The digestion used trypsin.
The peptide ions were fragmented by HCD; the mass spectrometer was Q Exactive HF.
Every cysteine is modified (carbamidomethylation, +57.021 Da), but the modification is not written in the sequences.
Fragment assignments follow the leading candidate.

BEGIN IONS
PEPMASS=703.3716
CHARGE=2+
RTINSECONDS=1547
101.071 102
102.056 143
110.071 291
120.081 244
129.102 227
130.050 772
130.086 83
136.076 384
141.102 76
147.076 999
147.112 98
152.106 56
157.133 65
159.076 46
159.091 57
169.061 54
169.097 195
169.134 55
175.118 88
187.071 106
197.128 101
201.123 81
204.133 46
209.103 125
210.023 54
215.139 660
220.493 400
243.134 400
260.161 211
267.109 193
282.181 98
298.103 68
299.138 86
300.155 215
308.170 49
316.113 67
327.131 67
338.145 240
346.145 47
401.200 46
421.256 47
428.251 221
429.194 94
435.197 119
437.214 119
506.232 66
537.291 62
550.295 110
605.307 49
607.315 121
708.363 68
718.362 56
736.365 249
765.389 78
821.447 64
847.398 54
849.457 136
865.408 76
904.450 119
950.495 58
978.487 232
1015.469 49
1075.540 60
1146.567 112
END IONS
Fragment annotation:
147.08 y1
260.16 y2
428.25 y4
765.39 y7
243.13 b2
300.16 b3
429.19 b4
978.49 b9
1075.54 b10
1146.57 b11
130.05 y1-NH3
215.14 a2
401.20 a4
950.50 a9
141.10 int(PA-CO)
159.08 int(EG-CO)
169.06 int(EG-H2O)
169.10 int(PA)
187.07 int(EG)
209.10 int(AH)
267.11 int(HE)
282.18 int(PAI)
298.10 int(EGE-H2O)
308.17 int(VAH)
316.11 int(EGE)
338.15 int(AHE)
421.26 int(LVAH)
435.20 int(AHEP)
437.21 int(VAHE)
101.07 immonium Q
102.06 immonium E
110.07 immonium H
Interpretation: LEGELVAHEPAIQ
Certainty: 99%
Lower-ranked matches: none found
Modifications: none
Theoretical neutral mass: 1404.7249 Da
Matched intensity: 64%
Bond coverage: 8 of 12
Precursor neutral mass: 1404.729 Da